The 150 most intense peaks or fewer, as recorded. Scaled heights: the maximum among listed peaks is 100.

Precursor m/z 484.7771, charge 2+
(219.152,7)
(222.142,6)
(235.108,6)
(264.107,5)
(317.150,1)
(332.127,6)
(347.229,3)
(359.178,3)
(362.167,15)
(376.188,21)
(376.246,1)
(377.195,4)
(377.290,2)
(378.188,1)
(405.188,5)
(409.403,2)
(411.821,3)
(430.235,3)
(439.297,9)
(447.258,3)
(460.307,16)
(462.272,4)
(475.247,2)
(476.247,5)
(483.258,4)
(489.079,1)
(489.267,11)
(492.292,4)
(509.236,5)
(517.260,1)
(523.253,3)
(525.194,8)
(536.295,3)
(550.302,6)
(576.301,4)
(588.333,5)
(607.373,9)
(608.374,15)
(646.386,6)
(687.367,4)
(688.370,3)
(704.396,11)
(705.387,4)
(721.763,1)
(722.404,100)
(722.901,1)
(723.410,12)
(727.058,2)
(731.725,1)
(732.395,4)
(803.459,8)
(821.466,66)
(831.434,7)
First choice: FVDFLLSK (very strong)
PTMs: none
Share of listed intensity explained: 61%
Cleavages seen: 5 of 7
Peak annotations:
722.404  y6
821.466  y7
460.307  y4
362.167  b3
723.410  y6 isotope
704.396  y6-H2O
489.267  DFLL internal
607.373  y5
803.459  y7-H2O
222.142  y4-NH3++
509.236  b4
347.229  y3
475.247  VDFL internal

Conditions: The sample was digested using trypsin. Acquisition was done on timsTOF Pro.